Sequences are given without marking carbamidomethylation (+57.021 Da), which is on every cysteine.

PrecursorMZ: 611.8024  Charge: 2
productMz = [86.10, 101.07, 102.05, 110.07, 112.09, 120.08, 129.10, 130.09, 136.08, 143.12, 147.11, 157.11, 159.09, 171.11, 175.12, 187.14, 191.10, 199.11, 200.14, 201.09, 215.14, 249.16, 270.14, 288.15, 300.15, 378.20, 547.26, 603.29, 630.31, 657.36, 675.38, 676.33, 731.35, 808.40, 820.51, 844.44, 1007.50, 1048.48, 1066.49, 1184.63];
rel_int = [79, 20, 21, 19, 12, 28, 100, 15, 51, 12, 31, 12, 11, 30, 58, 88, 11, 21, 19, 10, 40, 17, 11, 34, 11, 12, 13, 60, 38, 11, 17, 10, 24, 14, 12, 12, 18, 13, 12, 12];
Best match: RNFEWVSER
Confidence: 0.90
Modified residues: none
Formula: C54H79N17O16
Error: +1.0 ppm
Explained intensity: 24%
From protein: PurE domain-containing protein (PAICS, A0A671TYT7)
Residues: 861-869
Organism: Sparus aurata
Order taken from the database: N2-E4, W5-E8
Peak identities:
| m/z | ion |
|---|---|
| 102.05 | E immonium |
| 112.09 | R-NH3 immonium |
| 120.08 | F immonium |
| 157.11 | y1-H2O |
| 159.09 | W immonium |
| 175.12 | y1 |
| 547.26 | b4 |
| 603.29 | parent-NH3(2+) |
| 676.33 | y5 |
| 1048.48 | b8 |
| 1066.49 | y8 |
Probably co-isolated: TLYLTPEQEK, 2+, precursor 611.32. Ions: y1 147.11, b2 215.14, b3 378.20, y5 630.31, y6 731.35, y7 844.44, y8 1007.50

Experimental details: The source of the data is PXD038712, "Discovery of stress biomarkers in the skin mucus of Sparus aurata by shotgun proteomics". Origin (species): Sparus aurata. Digestion of the proteins employed trypsin. The peptides were measured on Q Exactive.